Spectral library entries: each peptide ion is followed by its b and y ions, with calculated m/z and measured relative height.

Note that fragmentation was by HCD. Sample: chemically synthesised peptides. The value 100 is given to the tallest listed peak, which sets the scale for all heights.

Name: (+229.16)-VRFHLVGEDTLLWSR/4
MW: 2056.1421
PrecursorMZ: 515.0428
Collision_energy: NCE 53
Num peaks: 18
175.119 93 y(1)
243.174 11 b(2)^2
262.151 41 y(2)
316.708 5 b(3)^2
329.239 11 b(1)
385.237 100 b(4)^2
441.779 52 b(5)^2
448.230 85 y(3)
485.340 10 b(2)
491.313 21 b(6)^2
519.824 23 b(7)^2
561.314 56 y(4)
584.345 16 b(8)^2
632.408 7 b(3)
641.859 30 b(9)^2
674.398 8 y(5)
769.467 18 b(4)
882.551 4 b(5)

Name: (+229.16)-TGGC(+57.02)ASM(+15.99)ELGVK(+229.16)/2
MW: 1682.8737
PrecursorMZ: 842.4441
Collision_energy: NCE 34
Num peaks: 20
331.218 35 b(1)
376.276 100 y(1)
388.239 12 b(2)
445.261 13 b(3)
475.344 20 y(2)
532.366 57 y(3)
605.291 23 b(4)
645.450 39 y(4)
676.329 22 b(5)
677.339 3 y(11)^2
763.361 25 b(6)
774.492 16 y(5)
910.396 4 b(7)
1008.560 3 y(7)
1039.439 9 b(8)
1079.597 2 y(8)
1152.523 6 b(9)
1209.544 5 b(10)
1308.613 7 b(11)
1353.670 3 y(11)

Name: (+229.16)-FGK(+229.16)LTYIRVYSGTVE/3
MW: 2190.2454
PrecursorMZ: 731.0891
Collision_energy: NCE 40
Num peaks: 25
148.060 98 y(1)
247.129 57 y(2)
377.239 40 b(1)
396.263 32 b(3)^2
434.260 17 b(2)
452.805 21 b(4)^2
503.328 57 b(5)^2
584.860 100 b(6)^2
641.402 53 b(7)^2
719.453 17 b(8)^2
768.987 4 b(9)^2
791.518 6 b(3)
850.519 9 b(10)^2
879.504 6 y(13)^2
894.035 9 b(11)^2
908.014 21 y(14)^2
910.463 8 y(8)
922.545 25 b(12)^2
973.069 23 b(13)^2
1005.650 4 b(5)
1023.547 9 y(9)
1186.610 9 y(10)
1281.797 4 b(7)
1287.658 11 y(11)
1400.742 9 y(12)

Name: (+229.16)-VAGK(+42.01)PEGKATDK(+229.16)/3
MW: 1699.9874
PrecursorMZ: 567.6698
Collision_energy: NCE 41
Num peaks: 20
314.205 7 b(4)^2
329.239 26 b(1)
376.276 74 y(1)
396.245 5 y(5)^2
400.276 20 b(2)
424.756 13 y(6)^2
457.297 26 b(3)
491.303 22 y(2)
537.803 51 y(8)^2
555.329 7 b(9)^2
592.350 48 y(3)
622.856 26 y(9)^2
627.403 100 b(4)
663.387 72 y(4)
791.482 6 y(5)
848.504 20 y(6)
853.498 20 b(6)
910.520 9 b(7)
977.547 7 y(7)
1074.599 12 y(8)

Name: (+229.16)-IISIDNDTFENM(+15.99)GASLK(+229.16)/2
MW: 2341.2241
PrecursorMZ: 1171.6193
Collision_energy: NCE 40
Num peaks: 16
343.254 100 b(1)
376.276 62 y(1)
456.338 56 b(2)
489.360 28 y(2)
543.370 59 b(3)
576.392 30 y(3)
647.429 11 y(4)
656.454 12 b(4)
704.450 28 y(5)
771.481 45 b(5)
885.524 11 b(6)
1000.551 33 b(7)
1101.599 14 b(8)
1248.667 6 b(9)
1377.710 7 b(10)
1491.753 4 b(11)

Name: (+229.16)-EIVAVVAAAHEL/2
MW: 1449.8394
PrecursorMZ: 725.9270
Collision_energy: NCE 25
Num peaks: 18
359.213 3 b(1)
398.203 28 y(3)
469.241 8 y(4)
472.297 2 b(2)
540.278 5 y(5)
571.365 3 b(3)
595.858 47 b(10)^2
611.315 5 y(6)
642.402 4 b(4)
660.380 100 b(11)^2
710.383 2 y(7)
741.471 10 b(5)
840.539 10 b(6)
880.489 1 y(9)
911.576 9 b(7)
982.613 13 b(8)
1053.651 23 b(9)
1092.641 1 y(11)

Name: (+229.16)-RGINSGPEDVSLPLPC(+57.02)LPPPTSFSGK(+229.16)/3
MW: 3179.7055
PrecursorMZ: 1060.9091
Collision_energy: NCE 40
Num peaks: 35
376.276 33 y(1)
386.271 6 b(1)
407.740 4 b(6)^2
433.297 19 y(2)
456.267 3 b(7)^2
476.769 13 y(7)^2
520.329 32 y(3)
520.788 8 b(8)^2
525.295 72 y(8)^2
556.377 4 b(3)
573.821 24 y(9)^2
578.301 100 b(9)^2
627.836 23 b(10)^2
667.398 19 y(4)
670.420 5 b(4)
671.352 63 b(11)^2
727.894 27 b(12)^2
754.430 27 y(5)
757.452 4 b(5)
776.420 24 b(13)^2
814.473 8 b(6)
832.962 11 b(14)^2
855.477 19 y(6)
952.530 70 y(7)
961.504 8 b(16)^2
1040.569 8 b(8)
1049.583 84 y(8)
1146.636 81 y(9)
1155.596 55 b(9)
1254.664 6 b(10)
1259.720 5 y(10)
1341.696 12 b(11)
1454.780 16 b(12)
1516.803 3 y(12)
1664.917 6 b(14)

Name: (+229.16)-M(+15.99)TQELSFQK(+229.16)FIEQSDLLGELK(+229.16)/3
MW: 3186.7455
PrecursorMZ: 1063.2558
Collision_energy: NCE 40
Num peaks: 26
376.276 100 y(1)
377.206 9 b(1)
489.360 72 y(2)
618.402 18 y(3)
675.424 89 y(4)
735.354 9 b(4)
784.431 39 b(9)^2
788.508 39 y(5)
848.439 5 b(5)
857.966 4 b(10)^2
901.592 50 y(6)
935.471 4 b(6)
989.585 8 y(13)^2
1016.619 17 y(7)
1053.614 4 y(14)^2
1103.651 30 y(8)
1127.148 6 y(15)^2
1144.088 3 b(15)^2
1170.664 6 y(16)^2
1227.206 5 y(17)^2
1231.710 19 y(9)
1355.757 4 y(19)^2
1360.752 24 y(10)
1406.746 5 b(20)^2
1473.836 10 y(11)
1620.905 5 y(12)

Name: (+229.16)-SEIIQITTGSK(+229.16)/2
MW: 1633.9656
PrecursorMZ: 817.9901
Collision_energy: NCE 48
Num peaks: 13
317.202 26 b(1)
376.276 10 y(1)
418.258 37 y(6)^2
446.245 100 b(2)
463.308 5 y(2)
520.329 7 y(3)
559.329 39 b(3)
621.377 6 y(4)
672.413 16 b(4)
722.425 6 y(5)
800.472 11 b(5)
835.509 2 y(6)
913.556 1 b(6)